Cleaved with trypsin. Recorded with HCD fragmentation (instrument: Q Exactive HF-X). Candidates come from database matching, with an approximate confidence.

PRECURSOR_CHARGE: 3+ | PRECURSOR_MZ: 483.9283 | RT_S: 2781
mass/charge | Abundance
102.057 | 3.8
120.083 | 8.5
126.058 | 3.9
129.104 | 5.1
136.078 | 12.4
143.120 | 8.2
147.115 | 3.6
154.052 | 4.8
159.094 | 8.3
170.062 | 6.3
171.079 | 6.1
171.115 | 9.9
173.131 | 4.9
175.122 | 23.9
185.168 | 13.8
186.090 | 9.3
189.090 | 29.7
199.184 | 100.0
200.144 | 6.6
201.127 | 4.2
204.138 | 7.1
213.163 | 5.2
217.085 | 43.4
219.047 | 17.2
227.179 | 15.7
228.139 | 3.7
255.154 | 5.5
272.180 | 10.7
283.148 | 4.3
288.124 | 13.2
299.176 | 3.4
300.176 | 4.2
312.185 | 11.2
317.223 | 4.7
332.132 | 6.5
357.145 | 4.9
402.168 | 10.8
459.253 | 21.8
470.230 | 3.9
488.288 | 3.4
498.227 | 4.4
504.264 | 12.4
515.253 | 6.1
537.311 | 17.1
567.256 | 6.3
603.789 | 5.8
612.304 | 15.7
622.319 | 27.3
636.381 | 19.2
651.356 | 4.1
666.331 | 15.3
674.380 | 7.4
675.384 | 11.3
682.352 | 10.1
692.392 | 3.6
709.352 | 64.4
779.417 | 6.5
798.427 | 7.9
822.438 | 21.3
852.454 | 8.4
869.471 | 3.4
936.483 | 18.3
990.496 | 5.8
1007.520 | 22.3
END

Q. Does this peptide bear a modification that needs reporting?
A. Nope.

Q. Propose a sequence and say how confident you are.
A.
  LISEANLSYFHR - 0.99

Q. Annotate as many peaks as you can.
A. 102.057 [E immonium]; 120.083 [F immonium]; 136.078 [Y immonium]; 173.131 [int. IS-CO]; 175.122 [y1]; 186.090 [int. AN]; 189.090 [int. SE-CO]; 199.184 [a2]; 200.144 [int. NL-CO]; 201.127 [int. IS]; 217.085 [int. SE]; 227.179 [b2]; 228.139 [int. NL]; 288.124 [int. SEA]; 299.176 [int. ANL]; 312.185 [y2]; 402.168 [int. SEAN]; 459.253 [y3]; 504.264 [y8++]; 603.789 [y10-NH3++]; 612.304 [y10++]; 622.319 [y4]; 709.352 [y5]; 822.438 [y6]; 936.483 [y7]; 990.496 [y8-NH3]; 1007.520 [y8]

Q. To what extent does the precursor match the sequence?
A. Theory gives m/z 483.9210; the error is then +15.1 ppm.

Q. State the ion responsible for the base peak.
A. mz=199.184; ion=a2; description=the first 2 residues (LI), charge 1+, minus CO

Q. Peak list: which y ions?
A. y1, y2, y3, y4, y5, y6, y7, y8 and y10.